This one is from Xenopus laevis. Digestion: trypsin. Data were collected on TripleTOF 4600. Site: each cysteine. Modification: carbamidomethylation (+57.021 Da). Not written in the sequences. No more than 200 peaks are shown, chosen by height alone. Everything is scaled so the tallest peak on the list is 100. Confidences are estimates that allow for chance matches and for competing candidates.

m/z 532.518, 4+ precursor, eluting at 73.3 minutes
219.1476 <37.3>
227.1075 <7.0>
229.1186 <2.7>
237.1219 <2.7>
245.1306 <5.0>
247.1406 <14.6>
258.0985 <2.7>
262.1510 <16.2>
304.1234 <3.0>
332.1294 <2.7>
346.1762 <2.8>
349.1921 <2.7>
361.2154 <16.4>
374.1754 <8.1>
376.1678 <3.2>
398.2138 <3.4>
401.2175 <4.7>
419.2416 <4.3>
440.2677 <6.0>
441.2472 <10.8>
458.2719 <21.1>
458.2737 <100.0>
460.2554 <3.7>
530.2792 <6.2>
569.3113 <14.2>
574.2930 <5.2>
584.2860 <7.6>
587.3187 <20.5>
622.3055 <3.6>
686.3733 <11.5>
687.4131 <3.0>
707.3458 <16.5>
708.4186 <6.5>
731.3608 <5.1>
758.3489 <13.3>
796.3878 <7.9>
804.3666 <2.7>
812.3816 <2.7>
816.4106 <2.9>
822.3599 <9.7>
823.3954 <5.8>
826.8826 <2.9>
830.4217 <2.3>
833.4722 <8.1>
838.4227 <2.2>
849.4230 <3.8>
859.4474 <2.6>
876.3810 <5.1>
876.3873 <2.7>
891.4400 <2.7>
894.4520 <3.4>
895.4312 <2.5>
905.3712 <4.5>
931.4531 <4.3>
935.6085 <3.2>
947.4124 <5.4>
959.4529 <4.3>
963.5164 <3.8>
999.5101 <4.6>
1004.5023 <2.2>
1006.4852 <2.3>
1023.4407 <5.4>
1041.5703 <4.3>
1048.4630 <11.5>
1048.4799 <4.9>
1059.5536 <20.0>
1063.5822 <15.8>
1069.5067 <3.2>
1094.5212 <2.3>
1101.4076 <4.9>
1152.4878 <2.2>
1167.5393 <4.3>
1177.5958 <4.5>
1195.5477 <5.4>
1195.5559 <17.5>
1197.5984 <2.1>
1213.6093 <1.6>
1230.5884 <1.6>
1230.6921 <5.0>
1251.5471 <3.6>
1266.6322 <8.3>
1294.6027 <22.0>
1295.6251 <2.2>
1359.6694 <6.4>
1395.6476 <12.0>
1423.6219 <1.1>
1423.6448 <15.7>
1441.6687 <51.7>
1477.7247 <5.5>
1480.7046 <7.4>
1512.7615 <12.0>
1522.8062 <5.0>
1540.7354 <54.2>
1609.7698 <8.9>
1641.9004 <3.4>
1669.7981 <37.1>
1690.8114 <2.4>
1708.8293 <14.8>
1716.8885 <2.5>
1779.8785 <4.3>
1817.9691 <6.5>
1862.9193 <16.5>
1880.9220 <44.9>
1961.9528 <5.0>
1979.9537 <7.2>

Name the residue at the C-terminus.
The residue is arginine (R).

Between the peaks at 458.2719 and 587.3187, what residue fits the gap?
Gap: 129.0468 | Match: glutamate (E) | Residue mass: 129.0426

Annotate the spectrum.
262.15 is y2+ +SR, 361.22 is y3+ +V, 458.27 is y4+ +P, 587.32 is y5+ +E, 686.37 is y6+ +V, 833.47 is y7+ +F, 1059.55 is y9+ +PE, 530.28 is y9++, 1480.70 is y12+ +M(ox)HH, 1609.77 is y13+ +E, 1708.83 is y14+ +V, 1779.88 is y15+ +A, 1880.92 is y16+ +T, 1979.95 is y17+ +V, 247.14 is b2+ +FV, 931.45 is b8+, 1294.60 is b11+ +HPE, 1441.67 is b12+ +F, 1540.74 is b13+ +V, 1669.80 is b14+ +E, 245.13 is y2-NH3+, 440.27 is y4-H2O+, 441.25 is y4-NH3+, 569.31 is y5-H2O+, 816.41 is y7-NH3+, 796.39 is y13-H2O++, 1690.81 is y14-H2O+, 1862.92 is y16-H2O+, 1961.95 is y17-H2O+, 401.22 is b4-H2O+, 1004.50 is b9-CH4SO+, 1423.64 is b12-H2O+, 219.15 is a2+, 229.12 is internal-VE, 374.18 is internal-PEF

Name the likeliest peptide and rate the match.
* FVTAVEM(ox)HHPEFVEPVSR [0.99]

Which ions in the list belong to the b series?
b2, b8, b11, b12, b13 and b14.

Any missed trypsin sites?
No missed cleavages.

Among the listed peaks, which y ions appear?
y2, y3, y4, y5, y6, y7, y9, y12, y13, y14, y15, y16 and y17.